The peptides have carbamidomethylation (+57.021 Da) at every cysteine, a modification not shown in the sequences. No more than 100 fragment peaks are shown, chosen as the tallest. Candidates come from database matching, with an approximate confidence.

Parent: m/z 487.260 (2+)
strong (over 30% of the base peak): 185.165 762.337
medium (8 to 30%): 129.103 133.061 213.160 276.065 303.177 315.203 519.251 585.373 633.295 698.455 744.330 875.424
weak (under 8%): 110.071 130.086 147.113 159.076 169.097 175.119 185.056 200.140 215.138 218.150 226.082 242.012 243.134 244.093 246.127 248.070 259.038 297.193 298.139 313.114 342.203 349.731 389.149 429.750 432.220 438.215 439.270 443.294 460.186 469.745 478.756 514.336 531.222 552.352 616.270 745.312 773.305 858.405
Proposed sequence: DCLAAKPAK
Chance of being right: 99%
Molecular formula: C41H72N12O13S
Theoretical neutral mass: 972.5063 Da
Explained intensity: 30%
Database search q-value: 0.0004
Source protein: PsiF repeat family protein (C7S16_1000, A0AAW9CTR3)
Protein positions: 51-59
Protein's organism: Burkholderia thailandensis
Order not fixed by the main ion series: none
Assigned peaks:
y1	147.113
y2	218.150
y3	315.203
y4	443.294
y5	514.336
y6	585.373
y7	698.455
y7(2+)	349.731
y8(2+)	429.750
b2	276.065
b3	389.149
b4	460.186
b5	531.222
y1-H2O	129.103
y1-NH3	130.086
y2-H2O	200.140
y3-H2O	297.193
a2	248.070

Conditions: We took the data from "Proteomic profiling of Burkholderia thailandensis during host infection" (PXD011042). The study covers Homo sapiens and Burkholderia thailandensis. The sample: extract: total lysate (input); fraction: gel band 10. The peptides come from proteins digested with trypsin. Instrument: Q Exactive.